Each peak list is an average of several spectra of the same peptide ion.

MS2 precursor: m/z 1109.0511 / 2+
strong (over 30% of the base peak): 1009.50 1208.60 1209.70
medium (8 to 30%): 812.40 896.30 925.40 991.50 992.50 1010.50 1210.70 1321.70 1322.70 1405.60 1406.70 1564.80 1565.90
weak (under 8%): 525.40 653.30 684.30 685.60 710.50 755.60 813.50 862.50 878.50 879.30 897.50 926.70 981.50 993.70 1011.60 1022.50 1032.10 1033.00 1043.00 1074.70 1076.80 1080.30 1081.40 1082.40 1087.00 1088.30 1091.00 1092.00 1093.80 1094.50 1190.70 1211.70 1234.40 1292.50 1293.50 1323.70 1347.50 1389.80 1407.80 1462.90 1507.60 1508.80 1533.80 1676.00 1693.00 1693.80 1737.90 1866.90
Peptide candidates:
* GPPC(+57.02)IQGWIPWIGAGFEFGK [99%]
Modifications: carbamidomethylation on C4 | Theoretical neutral mass: 2216.0877 Da | Cleavages seen: 9 of 19
What each peak is:
684.30 → y6
812.40 → y8
925.40 → y9
1208.60 → y11
1321.70 → y12
1564.80 → y14
1032.10 → y18 2+
653.30 → b6
896.30 → b8
1009.50 → b9
1292.50 → b11
1405.60 → b12
1533.80 → b14
1737.90 → b16
1866.90 → b17
1094.50 → y10-NH3
1190.70 → y11-H2O
878.50 → b8-H2O
991.50 → b9-H2O
981.50 → a9
813.50 → y8 13C
1010.50 → b9 13C
1209.70 → y11 13C
1293.50 → b11 13C
1322.70 → y12 13C
1406.70 → b12 13C
1565.90 → y14 13C

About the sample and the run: The sample was taken from Rattus norvegicus. Acquired with CID fragmentation. Expect fragment mass errors of up to 0.5 m/z.